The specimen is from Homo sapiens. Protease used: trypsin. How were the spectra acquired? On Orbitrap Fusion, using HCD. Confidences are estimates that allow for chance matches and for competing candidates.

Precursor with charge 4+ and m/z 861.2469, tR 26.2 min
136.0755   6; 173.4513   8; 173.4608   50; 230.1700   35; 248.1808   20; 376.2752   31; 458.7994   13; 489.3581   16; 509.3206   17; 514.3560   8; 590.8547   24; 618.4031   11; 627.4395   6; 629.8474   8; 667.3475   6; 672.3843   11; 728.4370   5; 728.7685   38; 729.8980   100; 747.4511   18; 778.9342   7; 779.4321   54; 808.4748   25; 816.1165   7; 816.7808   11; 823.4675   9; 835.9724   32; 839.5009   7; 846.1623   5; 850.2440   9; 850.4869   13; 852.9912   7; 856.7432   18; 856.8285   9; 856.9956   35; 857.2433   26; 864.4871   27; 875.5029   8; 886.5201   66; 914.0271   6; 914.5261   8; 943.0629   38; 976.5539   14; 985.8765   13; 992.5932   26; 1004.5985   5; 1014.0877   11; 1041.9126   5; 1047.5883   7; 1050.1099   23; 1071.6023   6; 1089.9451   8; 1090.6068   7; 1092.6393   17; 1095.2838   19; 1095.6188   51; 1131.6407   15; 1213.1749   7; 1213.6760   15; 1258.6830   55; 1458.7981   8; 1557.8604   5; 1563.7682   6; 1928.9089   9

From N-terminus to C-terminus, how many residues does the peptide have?
22 residues in total.

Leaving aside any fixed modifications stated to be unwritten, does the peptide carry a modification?
Affirmative: a TMT 6/10/11-plex tag on the N-terminus, a TMT 6/10/11-plex tag on K2, a TMT 6/10/11-plex tag on K13 and a TMT 6/10/11-plex tag on K22.

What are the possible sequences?
[+229.1629]-VK[+229.1629]ETTYYDVLGVK[+229.1629]PNATQEELK[+229.1629]
Assignment confidence: 0.99

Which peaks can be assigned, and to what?
136.0755 Y immonium, 230.1700 intact tag, 376.2752 y1, 458.7994 b4(2+), 489.3581 y2, 509.3206 b5(2+), 514.3560 int(GVK[+229.1629]), 590.8547 b6(2+), 618.4031 y3, 627.4395 int(LGVK[+229.1629]), 629.8474 y9(2+), 672.3843 b7(2+), 728.7685 b13(3+), 729.8980 b8(2+), 747.4511 y4, 779.4321 b9(2+), 808.4748 y10(2+), 835.9724 b10(2+), 856.7432 precursor-18(4+), 856.9956 precursor-17(4+), 857.2433 precursor-17(4+) 13C, 864.4871 b11(2+), 875.5029 y5, 886.5201 y12(2+), 914.0271 b12(2+), 914.5261 b12(2+) 13C, 943.0629 y13(2+), 976.5539 y6, 992.5932 y14(2+), 1047.5883 y7, 1050.1099 y15(2+), 1092.6393 b13(2+), 1131.6407 y16(2+), 1213.1749 y17(2+), 1213.6760 y17(2+) 13C, 1258.6830 y9, 1458.7981 b8, 1557.8604 b9

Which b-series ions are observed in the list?
b4, b5, b6, b7, b8, b9, b10, b11, b12 and b13.